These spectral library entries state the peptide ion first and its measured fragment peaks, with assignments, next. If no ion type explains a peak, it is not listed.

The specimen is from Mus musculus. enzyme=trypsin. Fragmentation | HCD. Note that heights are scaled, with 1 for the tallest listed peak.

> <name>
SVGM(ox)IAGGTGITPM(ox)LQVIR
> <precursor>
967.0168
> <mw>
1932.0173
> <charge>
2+
idx|m/e|RelativeIntensity|assignment
1|159.113|0.145|a2
2|175.119|0.289|y1
3|187.108|0.089|b2
4|205.064|0.733|GM(ox) internal
5|233.132|0.092|M(ox)I-CO internal
6|244.129|0.625|b3
7|261.127|0.047|M(ox)I internal
8|288.202|0.162|y2
9|299.171|0.126|IAGG internal
10|304.132|0.096|VGM(ox) internal
11|318.148|0.276|GM(ox)I internal
12|327.167|0.100|b4-CH4SO
13|332.165|0.041|M(ox)IA internal
14|346.143|0.031|TPM(ox) internal
15|373.153|0.289|b4-H2O
16|387.271|0.169|y3
17|389.185|0.115|M(ox)LQ internal
18|391.164|0.971|b4
19|440.251|0.166|b5-CH4SO
20|459.226|0.044|ITPM(ox) internal
21|476.251|0.348|a5
22|486.237|0.164|b5-H2O
23|504.248|0.196|b5
24|511.288|0.249|b6-CH4SO
25|515.329|0.137|y4
26|547.290|0.091|a6
27|557.276|0.143|b6-H2O
28|568.309|0.034|b7-CH4SO
29|575.287|0.125|b6
30|614.295|0.038|b7-H2O
31|625.328|0.044|b8-CH4SO
32|628.414|0.148|y5
33|671.316|0.030|b8-H2O
34|772.360|0.038|b9-H2O
35|808.503|0.574|y7-CH4SO
36|829.383|0.038|b10-H2O
37|872.502|0.769|y7
38|909.548|0.469|y8-CH4SO
39|942.470|0.033|b11-H2O
40|973.550|0.599|y8
41|1022.634|0.100|y9-CH4SO
42|1079.655|0.419|y10-CH4SO
43|1086.628|0.142|y9
44|1143.654|0.490|y10
45|1180.706|0.245|y11-CH4SO
46|1237.730|0.263|y12-CH4SO
47|1244.701|0.292|y11
48|1294.748|1.000|y13-CH4SO
49|1301.724|0.289|y12
50|1340.732|0.095|y13-H2O
51|1358.745|0.888|y13
52|1365.785|0.858|y14-CH4SO
53|1429.783|0.642|y14
54|1478.874|0.204|y15-CH4SO
55|1542.873|0.177|y15
Estimated probability: 99%

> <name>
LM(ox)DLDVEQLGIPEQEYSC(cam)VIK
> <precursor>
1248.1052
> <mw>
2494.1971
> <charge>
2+
idx|m/e|RelativeIntensity|assignment
1|229.118|0.020|DL internal
2|258.108|0.018|EQ internal
3|260.197|0.018|y2
4|261.127|0.085|b2
5|263.070|0.025|M(ox)D internal
6|312.155|0.014|b3-CH4SO
7|328.186|0.013|LDV internal
8|344.145|0.044|DLD internal
9|355.161|0.045|PEQ internal
10|376.154|0.210|b3
11|425.240|0.013|b4-CH4SO
12|443.214|0.018|DLDV internal
13|461.243|0.067|a4
14|484.203|0.060|PEQE internal
15|489.238|0.024|b4
16|491.178|0.078|M(ox)DLD internal
17|519.298|0.046|y4
18|586.253|0.044|b5-H2O
19|604.266|0.141|b5
20|606.328|0.089|y5
21|639.337|0.019|b6-CH4SO
22|647.268|0.056|PEQEY internal
23|675.337|0.021|a6
24|685.324|0.018|b6-H2O
25|703.331|0.065|b6
26|734.301|0.042|PEQEYS internal
27|769.396|0.082|y6
28|832.373|0.045|b7
29|898.435|0.072|y7
30|960.437|0.064|b8
31|1026.491|0.067|y8
32|1073.519|0.047|b9
33|1112.531|0.017|b10-H2O
34|1130.541|0.053|b10
35|1234.581|0.024|y10-H2O
36|1243.617|0.027|b11
37|1252.589|1.000|y10
38|1365.666|0.049|y11
39|1366.671|0.049|y11 iso1
40|1422.695|0.235|y12
41|1535.779|0.081|y13
42|1645.828|0.015|y14-H2O
43|1663.830|0.023|y14
44|1792.890|0.047|y15
45|1793.879|0.064|y15 iso1
Estimated probability: 99%